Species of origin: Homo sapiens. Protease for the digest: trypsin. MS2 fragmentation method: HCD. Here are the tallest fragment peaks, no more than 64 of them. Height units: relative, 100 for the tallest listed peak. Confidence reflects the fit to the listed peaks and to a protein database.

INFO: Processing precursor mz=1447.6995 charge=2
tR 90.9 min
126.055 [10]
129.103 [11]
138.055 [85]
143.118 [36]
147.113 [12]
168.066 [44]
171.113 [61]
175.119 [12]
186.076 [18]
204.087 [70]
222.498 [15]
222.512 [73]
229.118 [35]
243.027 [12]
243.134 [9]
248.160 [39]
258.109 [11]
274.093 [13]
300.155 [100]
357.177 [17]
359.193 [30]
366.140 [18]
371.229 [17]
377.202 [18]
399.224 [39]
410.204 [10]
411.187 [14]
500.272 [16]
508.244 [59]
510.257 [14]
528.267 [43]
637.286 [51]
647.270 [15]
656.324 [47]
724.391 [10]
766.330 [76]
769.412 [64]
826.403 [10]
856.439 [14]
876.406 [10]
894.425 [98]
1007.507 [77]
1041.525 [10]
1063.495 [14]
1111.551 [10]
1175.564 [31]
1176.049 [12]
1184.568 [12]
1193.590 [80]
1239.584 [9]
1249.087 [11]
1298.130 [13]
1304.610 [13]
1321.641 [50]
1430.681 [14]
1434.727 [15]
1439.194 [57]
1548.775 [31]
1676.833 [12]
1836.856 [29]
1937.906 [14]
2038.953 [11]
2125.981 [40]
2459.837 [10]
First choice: GLEVEQLSTTC[+57.0215]QNLQWLKEEMETK [confident, 99%]
Modified residues: carbamidomethylation on C11
Calculated mass: 2893.3838 Da
Backbone bonds with an ion: 22 of 23
Protein's organism: Homo sapiens
Observed mass: 2893.384 Da
Residues the ladder does not order: G1-L2
Peak annotations:
300.155  b3
894.425  y7
1193.590  y9
1007.507  y8
766.330  y6
769.412  b7
171.113  b2
508.244  y4
1439.194  p-NH3++
637.286  y5
1321.641  y10
656.324  b6
528.267  b5
2125.981  y17
248.160  y2
399.224  b4
143.118  a2
229.118  int. EV
1548.775  y12
1175.564  y9-H2O
359.193  y3-H2O
1836.856  y14
377.202  y3
357.177  int. VEQ
371.229  a4
500.272  a5
1434.727  y11
1063.495  y17++
510.257  b5-H2O
1937.906  y15
856.439  b8
1298.130  y21++
1304.610  y10-NH3
147.113  y1
1676.833  y13
258.109  int. EQ
129.103  y1-H2O
2038.953  y16
876.406  y7-H2O
1239.584  y20-H2O++
243.134  int. LE